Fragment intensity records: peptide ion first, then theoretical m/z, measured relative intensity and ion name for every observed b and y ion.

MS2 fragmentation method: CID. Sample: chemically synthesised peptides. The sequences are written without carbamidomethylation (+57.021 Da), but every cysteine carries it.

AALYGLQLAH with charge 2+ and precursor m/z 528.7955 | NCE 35
156.0768	20	y1
227.1139	70	y2
256.1656	260	b3
340.1979	140	y3
401.2163	90	y7²⁺
419.2289	240	b4
457.7584	999	y8²⁺
468.2565	270	y4
476.2504	529	b5
493.2769	60	y9²⁺
581.3406	180	y5
589.3344	210	b6
638.3621	879	y6
717.3930	100	b7
801.4254	729	y7
830.4771	120	b8
901.5142	70	b9
914.5094	120	y8

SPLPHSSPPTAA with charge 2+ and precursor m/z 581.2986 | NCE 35
185.0921	22	b2
298.1761	88	b3
359.1925	77	y4
395.2289	22	b4
402.2060	11	b8²⁺
450.7323	66	b9²⁺
456.2453	680	y5
489.2562	66	y10²⁺
501.2562	494	b10²⁺
532.2878	99	b5
536.7747	999	b11²⁺
537.7825	417	y11²⁺
543.2773	99	y6
619.3198	110	b6
630.3093	55	y7
706.3519	417	b7
767.3682	11	y8
803.4046	66	b8
864.4210	241	y9
900.4574	22	b9
977.5051	33	y10
1001.5051	154	b10

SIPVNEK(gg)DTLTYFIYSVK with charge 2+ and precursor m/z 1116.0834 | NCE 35
333.2133	10	y3
496.2766	60	y4
609.3607	30	y5
756.4291	70	y6
796.4219	20	y12²⁺
860.9432	20	y13²⁺
868.4487	10	b14²⁺
882.4680	10	b7
917.9647	150	y14²⁺
919.4924	70	y7
997.4949	20	b8
1016.0253	999	y16²⁺
1020.5400	100	y8
1043.0306	10	b17²⁺
1072.5674	30	y17²⁺
1098.5426	90	b9
1133.6241	40	y9
1211.6266	20	b10
1234.6718	60	y10
1312.6743	20	b11
1349.6987	90	y11
1475.7377	20	b12
1591.8367	80	y12
1622.8060	10	b13
1720.8793	30	y13
1735.8901	20	b14
1834.9221	30	y14

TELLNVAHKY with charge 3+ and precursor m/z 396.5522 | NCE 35
182.0812	18	y1
231.0975	599	b2
259.6397	36	y4²⁺
309.1739	18	y5²⁺
310.1761	73	y2
344.1816	54	b3
366.1954	109	y6²⁺
422.7374	527	y7²⁺
447.2350	164	y3
457.2657	18	b4
479.2794	999	y8²⁺
503.7876	18	b9²⁺
518.2722	164	y4
543.8007	509	y9²⁺
571.3086	54	b5
617.3406	36	y5
670.3770	36	b6
731.3835	91	y6

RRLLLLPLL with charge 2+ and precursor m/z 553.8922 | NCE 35
245.1860	74	y2
270.1924	19	b4²⁺
313.2095	166	b2
326.7345	148	b5²⁺
342.2387	462	y3
383.2765	481	b6²⁺
426.2935	19	b3
431.8029	703	b7²⁺
455.3228	111	y4
488.3449	999	b8²⁺
539.3776	37	b4
652.4617	111	b5
765.5458	426	b6
950.6761	37	y8
975.6826	19	b8

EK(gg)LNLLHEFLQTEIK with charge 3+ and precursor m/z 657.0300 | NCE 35
243.1396	30	b3²⁺
260.1969	270	y2
366.2185	20	y6²⁺
372.1878	40	b2
389.2395	40	y3
413.2451	10	b6²⁺
439.7527	20	y7²⁺
481.7745	60	b7²⁺
485.2718	30	b3
490.2871	150	y4
504.2740	20	y8²⁺
546.2958	90	b8²⁺
572.8035	999	y9²⁺
599.3148	50	b4
618.3457	260	y5
629.3455	470	y10²⁺
676.3721	80	b10²⁺
685.8876	430	y11²⁺
712.3988	30	b5
731.4298	390	y6
740.4014	30	b11²⁺
742.9090	879	y12²⁺
790.9252	150	b12²⁺
799.4510	679	y13²⁺
825.4828	50	b6
855.4465	170	b13²⁺
878.4982	390	y7
911.9885	80	b14²⁺
920.5200	140	y14²⁺
1007.5408	360	y8
1144.5997	120	y9
1257.6837	20	y10

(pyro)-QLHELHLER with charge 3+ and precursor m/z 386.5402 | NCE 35
175.1190	167	y1
209.1264	48	y3²⁺
225.1234	48	b2
277.6559	440	y4²⁺
304.1616	333	y2
334.1979	773	y5²⁺
362.1823	547	b3
371.1876	405	b6²⁺
398.7192	238	y6²⁺
417.2456	999	y3
427.7296	48	b7²⁺
467.2487	428	y7²⁺
491.2249	274	b4
492.2509	131	b8²⁺
554.3045	107	y4
604.3090	95	b5
667.3886	48	y5
741.3679	59	b6
796.4312	12	y6

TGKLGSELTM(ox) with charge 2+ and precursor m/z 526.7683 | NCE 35
159.0764	20	b2
166.0532	280	y1
267.1009	619	y2
287.1714	180	b3
380.1850	280	y3
393.7214	20	b8²⁺
400.2554	320	b4
444.2453	90	b9²⁺
447.7337	50	y8²⁺
457.2769	310	b5
476.2444	90	y9²⁺
509.2276	430	y4
544.3090	180	b6
596.2596	240	y5
653.2811	330	y6
673.3515	380	b7
766.3651	430	y7
786.4356	879	b8
887.4833	999	b9
894.4601	120	y8
951.4816	30	y9